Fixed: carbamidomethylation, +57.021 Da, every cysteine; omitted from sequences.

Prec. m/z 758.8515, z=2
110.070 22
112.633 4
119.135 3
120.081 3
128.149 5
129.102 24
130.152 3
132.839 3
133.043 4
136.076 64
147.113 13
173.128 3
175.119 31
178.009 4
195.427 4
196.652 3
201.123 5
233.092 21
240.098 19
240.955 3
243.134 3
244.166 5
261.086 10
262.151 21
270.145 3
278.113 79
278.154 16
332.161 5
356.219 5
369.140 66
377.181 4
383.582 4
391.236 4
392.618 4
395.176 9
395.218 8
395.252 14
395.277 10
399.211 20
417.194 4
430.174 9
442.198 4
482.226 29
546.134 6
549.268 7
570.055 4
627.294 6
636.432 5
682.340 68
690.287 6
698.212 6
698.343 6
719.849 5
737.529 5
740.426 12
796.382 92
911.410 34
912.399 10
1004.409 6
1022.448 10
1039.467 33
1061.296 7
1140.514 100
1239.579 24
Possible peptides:
1) YNVTQDNPWHSR (0.99)
Modified residues: none; Intensity explained: 60%; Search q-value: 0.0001; Observed mass: 1515.688 Da
Peak assignments:
110.070: Imm-H
136.076: Imm-Y
173.128: int(VT-CO)
175.119: y1
201.123: int(VT)
261.086: b2-NH3
262.151: y2
278.113: b2
377.181: b3
399.211: y3
682.340: y5
796.382: y6
911.410: y7
1022.448: y8-NH3
1039.467: y8
1140.514: y9
1239.579: y10

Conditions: The biological source of the sample is Schistosoma mansoni. Sample conditions: material: esophageal fragment; time: adult, 45 days after mouse infection. Protein digestion was performed with trypsin.